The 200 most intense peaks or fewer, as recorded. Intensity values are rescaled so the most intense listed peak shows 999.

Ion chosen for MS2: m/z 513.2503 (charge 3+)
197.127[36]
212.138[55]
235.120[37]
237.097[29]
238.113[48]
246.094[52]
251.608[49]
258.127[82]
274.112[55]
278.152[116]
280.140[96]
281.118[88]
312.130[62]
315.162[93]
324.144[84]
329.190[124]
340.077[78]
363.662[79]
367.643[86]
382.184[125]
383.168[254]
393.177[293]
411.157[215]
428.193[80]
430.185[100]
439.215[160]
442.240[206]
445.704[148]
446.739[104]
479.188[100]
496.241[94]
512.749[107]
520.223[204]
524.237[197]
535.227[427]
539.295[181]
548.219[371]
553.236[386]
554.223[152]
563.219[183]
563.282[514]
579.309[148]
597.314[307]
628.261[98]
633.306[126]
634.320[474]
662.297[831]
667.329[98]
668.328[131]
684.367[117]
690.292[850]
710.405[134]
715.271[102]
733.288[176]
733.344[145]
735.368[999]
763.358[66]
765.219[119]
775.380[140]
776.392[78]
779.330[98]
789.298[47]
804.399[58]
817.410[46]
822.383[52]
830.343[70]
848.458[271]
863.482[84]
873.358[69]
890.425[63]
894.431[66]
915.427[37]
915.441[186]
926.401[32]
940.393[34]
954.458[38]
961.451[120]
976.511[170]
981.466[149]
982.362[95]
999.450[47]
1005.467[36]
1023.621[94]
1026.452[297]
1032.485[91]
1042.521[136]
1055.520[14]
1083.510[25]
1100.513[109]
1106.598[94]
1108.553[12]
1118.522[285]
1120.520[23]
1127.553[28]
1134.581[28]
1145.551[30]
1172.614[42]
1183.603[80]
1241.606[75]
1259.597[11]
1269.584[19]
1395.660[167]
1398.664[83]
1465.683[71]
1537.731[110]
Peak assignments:
- y2, 278.152
- y3, 393.177
- y5, 563.282
- y6, 634.320
- y7, 735.368
- y8, 848.458
- y10, 1042.521
- y13, 1395.660
- b3, 280.140
- b6, 553.236
- b7, 690.292
- b11, 1032.485
- b12, 1145.551
- b6-H2O, 535.227
- b12-H2O, 1127.553
- a7, 662.297
- p, 1537.731
- int. HSEG, 411.157
Plausible peptides: {"AAHSEGHITAGLDMK": 0.99}
Mods: none | Molecular formula: C64H104N20O22S | Theoretical neutral mass: 1536.7355 Da | Error: -4.2 ppm | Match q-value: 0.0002 | Organism: Mus musculus | Precursor neutral mass: 1536.729 Da

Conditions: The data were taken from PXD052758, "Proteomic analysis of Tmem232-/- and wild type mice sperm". The sample is from Mus musculus. Conditions of this sample: material: sperm from caudal epididymis; time: 8 weeks old; multiplexed genotypes: Tmem232 knockout and wild type. The protease here was trypsin. Acquisition instrument: timsTOF Pro. Multiply charged fragments may be listed at their singly charged m/z, since the data were charge-deconvoluted.